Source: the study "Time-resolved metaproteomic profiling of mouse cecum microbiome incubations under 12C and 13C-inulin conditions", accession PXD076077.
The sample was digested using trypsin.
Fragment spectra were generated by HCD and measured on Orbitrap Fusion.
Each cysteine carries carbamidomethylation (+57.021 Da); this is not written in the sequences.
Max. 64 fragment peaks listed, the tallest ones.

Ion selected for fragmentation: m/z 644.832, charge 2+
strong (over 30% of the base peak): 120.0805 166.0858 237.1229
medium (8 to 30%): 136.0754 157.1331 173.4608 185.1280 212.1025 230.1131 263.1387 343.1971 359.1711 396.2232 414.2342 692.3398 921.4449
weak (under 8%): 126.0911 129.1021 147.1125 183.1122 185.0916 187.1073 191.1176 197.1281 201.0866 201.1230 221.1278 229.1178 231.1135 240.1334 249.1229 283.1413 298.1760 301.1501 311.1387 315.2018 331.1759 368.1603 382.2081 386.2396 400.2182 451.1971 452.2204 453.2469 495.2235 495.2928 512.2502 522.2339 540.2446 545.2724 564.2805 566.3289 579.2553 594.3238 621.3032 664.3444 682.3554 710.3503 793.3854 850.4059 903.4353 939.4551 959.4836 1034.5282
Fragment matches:
166.09 y(1)
237.12 y(2)
230.11 b(3)
540.24 b(5)
710.35 b(7)
939.46 b(10)
212.10 b(3)-H2O
359.17 b(4)-H2O
522.23 b(5)-H2O
579.26 b(6)-H2O
692.34 b(7)-H2O
850.41 b(9)-H2O
921.44 b(10)-H2O
1034.53 b(11)-H2O
512.25 a(5)
682.36 a(7)
157.13 internal-AL-CO
185.13 internal-AL
221.13 internal-TF-CO
231.11 internal-TF-H2O
249.12 internal-TF
283.14 internal-FY-CO
311.14 internal-FY
343.20 internal-IGTA
368.16 internal-FYG
120.08 imm(F)
136.08 imm(Y)
Top hit: GATFYGIGTALAF 99%
Chemical formula: C62H89N13O17
Matched intensity: 68%
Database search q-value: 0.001
Precursor neutral mass: 1287.649 Da
Stretches of unproven order: G1-T3, F4-Y5, G6-I7, G8-A10